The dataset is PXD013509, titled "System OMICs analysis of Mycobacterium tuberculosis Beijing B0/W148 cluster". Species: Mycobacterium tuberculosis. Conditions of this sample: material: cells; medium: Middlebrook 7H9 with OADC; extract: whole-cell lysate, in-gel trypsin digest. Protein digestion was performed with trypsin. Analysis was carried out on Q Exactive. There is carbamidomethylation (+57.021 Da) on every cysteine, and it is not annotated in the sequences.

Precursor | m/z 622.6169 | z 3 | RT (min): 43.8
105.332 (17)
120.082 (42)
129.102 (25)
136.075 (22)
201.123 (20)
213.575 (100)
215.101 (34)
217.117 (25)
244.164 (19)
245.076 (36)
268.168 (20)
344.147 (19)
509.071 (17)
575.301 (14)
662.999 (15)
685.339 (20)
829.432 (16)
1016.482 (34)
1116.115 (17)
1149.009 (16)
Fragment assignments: y5 (685.339), y8 (1016.482), b2 (215.101), b3 (344.147), imm(Y) (136.075)
Interpretation: VDEVEYDPAYHELMR
Match probability: 90%
Formula: C82H120N20O28S
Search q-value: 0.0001
Observed mass: 1864.829 Da
Residues whose order the peaks leave open: V1-D2, V4-D7, P8-Y10, H11-R15